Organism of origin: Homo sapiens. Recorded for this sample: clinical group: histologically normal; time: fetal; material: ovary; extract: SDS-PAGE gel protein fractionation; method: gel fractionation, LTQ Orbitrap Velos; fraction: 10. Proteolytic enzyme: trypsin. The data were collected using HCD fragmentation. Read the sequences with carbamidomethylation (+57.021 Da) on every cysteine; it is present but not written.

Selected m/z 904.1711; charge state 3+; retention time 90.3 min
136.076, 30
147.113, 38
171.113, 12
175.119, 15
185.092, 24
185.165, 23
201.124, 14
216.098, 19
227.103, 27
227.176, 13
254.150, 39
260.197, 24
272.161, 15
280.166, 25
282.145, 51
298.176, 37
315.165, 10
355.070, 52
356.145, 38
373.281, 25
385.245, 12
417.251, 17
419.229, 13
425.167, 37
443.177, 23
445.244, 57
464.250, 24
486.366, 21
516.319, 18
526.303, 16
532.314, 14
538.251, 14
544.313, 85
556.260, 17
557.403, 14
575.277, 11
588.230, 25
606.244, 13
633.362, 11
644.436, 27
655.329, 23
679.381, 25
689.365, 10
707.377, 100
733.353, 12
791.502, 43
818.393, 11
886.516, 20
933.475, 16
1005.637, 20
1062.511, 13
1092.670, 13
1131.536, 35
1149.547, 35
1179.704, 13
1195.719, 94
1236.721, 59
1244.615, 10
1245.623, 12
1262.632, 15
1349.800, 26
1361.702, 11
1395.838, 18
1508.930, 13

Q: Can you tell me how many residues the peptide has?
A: The peptide has 25 residues.

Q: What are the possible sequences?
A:
* PSLFVYPEESLVIGSSTLFSALLIK	confident

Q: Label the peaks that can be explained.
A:
136.076,immonium Y
147.113,y1
171.113,internal IG
185.092,b2
201.124,internal SL
227.103,internal PE
227.176,internal LL
254.150,internal SAL-H2O
260.197,y2
272.161,internal SAL
280.166,b3-H2O
298.176,b3
356.145,internal PEE
373.281,y3
385.245,internal SALL
417.251,a4
419.229,internal LFSA
443.177,internal PEES
445.244,b4
486.366,y4
516.319,a5
526.303,b5-H2O
544.313,b5
556.260,internal PEESL
557.403,y5
644.436,y6
655.329,internal PEESLV
679.381,a6
689.365,b6-H2O
707.377,b6
791.502,y7
933.475,b8
1005.637,y9
1062.511,b9
1092.670,y10
1131.536,b10-H2O
1149.547,b10
1179.704,y11
1236.721,y12
1244.615,b11-H2O
1245.623,b11-H2O+i
1262.632,b11
1349.800,y13
1361.702,b12

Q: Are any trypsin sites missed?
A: The peptide contains none.

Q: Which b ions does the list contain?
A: b2, b3, b4, b5, b6, b8, b9, b10, b11 and b12.

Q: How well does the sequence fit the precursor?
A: Error in ppm: +1.3 (calculated m/z 904.1700).